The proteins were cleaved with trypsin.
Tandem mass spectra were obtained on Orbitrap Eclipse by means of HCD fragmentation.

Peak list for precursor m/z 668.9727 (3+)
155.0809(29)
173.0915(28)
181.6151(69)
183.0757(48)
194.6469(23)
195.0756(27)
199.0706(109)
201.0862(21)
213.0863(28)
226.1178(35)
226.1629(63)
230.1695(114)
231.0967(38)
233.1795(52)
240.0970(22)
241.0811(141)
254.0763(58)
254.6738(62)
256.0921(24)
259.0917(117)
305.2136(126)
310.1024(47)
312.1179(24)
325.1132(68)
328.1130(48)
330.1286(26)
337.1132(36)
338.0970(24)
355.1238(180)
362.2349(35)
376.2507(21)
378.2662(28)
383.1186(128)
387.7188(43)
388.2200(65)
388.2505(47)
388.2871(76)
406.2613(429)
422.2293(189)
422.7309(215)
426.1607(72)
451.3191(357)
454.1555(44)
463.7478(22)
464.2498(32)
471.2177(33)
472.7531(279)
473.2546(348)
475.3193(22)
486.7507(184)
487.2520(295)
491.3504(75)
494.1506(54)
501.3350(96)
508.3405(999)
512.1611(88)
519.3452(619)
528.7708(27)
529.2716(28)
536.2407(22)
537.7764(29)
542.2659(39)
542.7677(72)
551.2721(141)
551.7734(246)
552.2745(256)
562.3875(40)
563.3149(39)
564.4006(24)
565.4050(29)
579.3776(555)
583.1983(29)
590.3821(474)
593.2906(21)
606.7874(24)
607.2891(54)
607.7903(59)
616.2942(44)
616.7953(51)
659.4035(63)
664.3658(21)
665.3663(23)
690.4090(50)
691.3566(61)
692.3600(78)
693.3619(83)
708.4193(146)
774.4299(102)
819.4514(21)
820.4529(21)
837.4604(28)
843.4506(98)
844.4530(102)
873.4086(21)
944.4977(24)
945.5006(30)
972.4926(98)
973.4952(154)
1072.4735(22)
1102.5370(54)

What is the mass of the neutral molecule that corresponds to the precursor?
(m/z − 1.00728) × 3 = 2003.896 Da.

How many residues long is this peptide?
A total of 12 residues.

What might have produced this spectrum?
(tmtpro)-TIAS(ph)DS(ph)EEEAGK(tmtpro)
Chance of being right: 99%

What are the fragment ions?
451.3191	y1
226.1629	y1²⁺
508.3405	y2
254.6738	y2²⁺
579.3776	y3
708.4193	y4
837.4604	y5
406.2613	b1
519.3452	b2
590.3821	b3
690.4090	y4-H2O
819.4514	y5-H2O
501.3350	b2-H2O
659.4035	b4-H3PO4
774.4299	b5-H3PO4
378.2662	a1
491.3504	a2
562.3875	a3
173.0915	int EA-CO
183.0757	int EA-H2O
201.0862	int EA
231.0967	int EE-CO
241.0811	int EE-H2O
259.0917	int EE
312.1179	int EEA-H2O
330.1286	int EEA
305.2136	cleaved tag
820.4529	y5-H2O iso1